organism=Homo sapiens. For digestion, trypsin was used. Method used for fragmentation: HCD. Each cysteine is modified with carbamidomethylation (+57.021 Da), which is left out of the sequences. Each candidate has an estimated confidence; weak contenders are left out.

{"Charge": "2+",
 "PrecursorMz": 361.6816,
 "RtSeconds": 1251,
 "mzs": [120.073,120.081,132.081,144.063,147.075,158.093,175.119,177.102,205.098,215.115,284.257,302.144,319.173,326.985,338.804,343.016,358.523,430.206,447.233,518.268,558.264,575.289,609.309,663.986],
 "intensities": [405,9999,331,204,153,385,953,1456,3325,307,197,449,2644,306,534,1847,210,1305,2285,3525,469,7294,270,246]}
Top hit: FGAQGSR
Certainty: 99%
Elemental formula: C30H47N11O10
Precursor mass error: -2.9 ppm
Protein's organism: Homo sapiens
Precursor neutral mass: 721.349 Da
Marked peaks: 120.081 imm(F) | 158.093 y1-NH3 | 175.119 y1 | 177.102 a2 | 205.098 b2 | 215.115 y4-H2O^2 | 302.144 y3-NH3 | 319.173 y3 | 430.206 y4-NH3 | 447.233 y4 | 518.268 y5 | 558.264 y6-NH3 | 575.289 y6